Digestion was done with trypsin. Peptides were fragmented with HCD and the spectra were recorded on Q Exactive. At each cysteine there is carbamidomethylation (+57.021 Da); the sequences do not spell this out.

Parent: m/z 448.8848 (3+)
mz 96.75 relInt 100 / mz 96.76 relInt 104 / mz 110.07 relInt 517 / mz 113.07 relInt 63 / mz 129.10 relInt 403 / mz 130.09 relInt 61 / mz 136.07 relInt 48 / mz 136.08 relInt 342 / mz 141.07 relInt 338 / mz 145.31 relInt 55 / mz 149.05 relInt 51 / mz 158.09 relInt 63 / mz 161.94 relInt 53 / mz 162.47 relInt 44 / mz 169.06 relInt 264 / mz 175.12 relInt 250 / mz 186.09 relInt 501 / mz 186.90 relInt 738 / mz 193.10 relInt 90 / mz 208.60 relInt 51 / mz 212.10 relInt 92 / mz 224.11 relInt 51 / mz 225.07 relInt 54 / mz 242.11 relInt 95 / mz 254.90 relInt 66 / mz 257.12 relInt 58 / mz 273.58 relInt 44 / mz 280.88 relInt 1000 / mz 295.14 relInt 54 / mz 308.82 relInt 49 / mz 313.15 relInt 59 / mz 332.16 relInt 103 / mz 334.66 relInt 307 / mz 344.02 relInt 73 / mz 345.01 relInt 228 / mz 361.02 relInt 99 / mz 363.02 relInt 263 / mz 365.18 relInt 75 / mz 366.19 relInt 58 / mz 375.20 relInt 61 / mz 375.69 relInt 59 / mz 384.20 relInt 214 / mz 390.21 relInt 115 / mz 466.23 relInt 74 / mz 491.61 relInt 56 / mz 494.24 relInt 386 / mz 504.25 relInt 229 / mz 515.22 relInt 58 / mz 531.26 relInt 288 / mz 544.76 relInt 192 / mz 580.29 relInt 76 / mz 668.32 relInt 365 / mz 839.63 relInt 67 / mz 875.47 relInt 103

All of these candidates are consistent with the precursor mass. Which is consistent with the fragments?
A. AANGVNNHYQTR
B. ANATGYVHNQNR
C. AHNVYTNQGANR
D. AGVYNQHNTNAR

Selected: B, ANATGYVHNQNR. Number of matched b and y ions: 3 for A, 10 for B, 1 for C and 1 for D.

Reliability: 99%
Fragment assignments:
- 175.12: y1
- 531.26: y4
- 668.32: y5
- 334.66: y5 2+
- 384.20: y6 2+
- 494.24: y8 2+
- 544.76: y9 2+
- 580.29: y10 2+
- 186.09: b2
- 257.12: b3
- 375.69: y6-NH3 2+
- 169.06: b2-NH3
- 158.09: a2
- 110.07: Imm-H
- 136.08: Imm-Y